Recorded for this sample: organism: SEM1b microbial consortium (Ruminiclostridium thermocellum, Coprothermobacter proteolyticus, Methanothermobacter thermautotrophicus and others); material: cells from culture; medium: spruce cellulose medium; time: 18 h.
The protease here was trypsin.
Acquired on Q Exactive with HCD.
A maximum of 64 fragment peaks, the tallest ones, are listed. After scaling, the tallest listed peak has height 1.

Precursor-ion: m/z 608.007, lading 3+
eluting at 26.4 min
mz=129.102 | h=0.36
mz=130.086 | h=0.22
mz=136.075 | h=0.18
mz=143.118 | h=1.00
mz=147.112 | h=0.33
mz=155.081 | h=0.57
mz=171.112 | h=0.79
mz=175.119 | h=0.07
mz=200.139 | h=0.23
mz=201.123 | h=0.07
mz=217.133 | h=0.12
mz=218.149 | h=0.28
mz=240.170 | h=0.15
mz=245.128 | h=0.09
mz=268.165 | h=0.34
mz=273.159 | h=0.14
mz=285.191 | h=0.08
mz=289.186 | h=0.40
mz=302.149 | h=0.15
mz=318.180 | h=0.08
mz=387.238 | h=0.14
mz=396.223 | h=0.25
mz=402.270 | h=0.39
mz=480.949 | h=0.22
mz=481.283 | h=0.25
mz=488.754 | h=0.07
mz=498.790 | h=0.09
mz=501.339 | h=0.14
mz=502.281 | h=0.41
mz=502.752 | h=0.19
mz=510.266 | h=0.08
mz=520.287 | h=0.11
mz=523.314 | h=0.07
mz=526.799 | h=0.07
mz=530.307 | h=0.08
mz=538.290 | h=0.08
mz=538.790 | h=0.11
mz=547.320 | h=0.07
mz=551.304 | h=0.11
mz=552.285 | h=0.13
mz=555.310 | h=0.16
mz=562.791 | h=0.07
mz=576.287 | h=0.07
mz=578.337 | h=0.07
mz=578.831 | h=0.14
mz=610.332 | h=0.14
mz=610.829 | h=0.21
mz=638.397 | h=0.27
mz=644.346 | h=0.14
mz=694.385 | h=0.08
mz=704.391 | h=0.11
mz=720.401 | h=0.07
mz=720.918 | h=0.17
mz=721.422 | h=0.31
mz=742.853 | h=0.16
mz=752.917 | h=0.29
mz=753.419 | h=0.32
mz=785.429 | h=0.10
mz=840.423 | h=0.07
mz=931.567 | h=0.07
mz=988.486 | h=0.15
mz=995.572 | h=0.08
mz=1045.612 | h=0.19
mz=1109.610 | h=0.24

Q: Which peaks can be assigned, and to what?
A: 147.112 = y1; 218.149 = y2; 289.186 = y3; 402.270 = y4; 501.339 = y5; 638.397 = y6; 785.429 = y7; 995.572 = y9; 526.799 = y10^2+; 1109.610 = y11; 555.310 = y11^2+; 704.391 = y14^2+; 752.917 = y15^2+; 502.281 = y15^3+; 551.304 = y16^3+; 171.112 = b2; 318.180 = b3; 129.102 = y1-18; 130.086 = y1-17; 200.139 = y2-18; 201.123 = y2-17; 931.567 = y9-64; 1045.612 = y11-64; 610.829 = y12-17^2+; 720.918 = y15-64^2+; 143.118 = a2; 155.081 = internal PG; 217.133 = internal FP-28; 245.128 = internal FP; 268.165 = internal PGI; 302.149 = internal FPG; 396.223 = internal PGIQ; 510.266 = internal PGIQGG; 753.419 = y15^2+ 13C

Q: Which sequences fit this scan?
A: AVFPGIQGGPLM(+15.99)HVIAAK
ID confidence: secure, 99%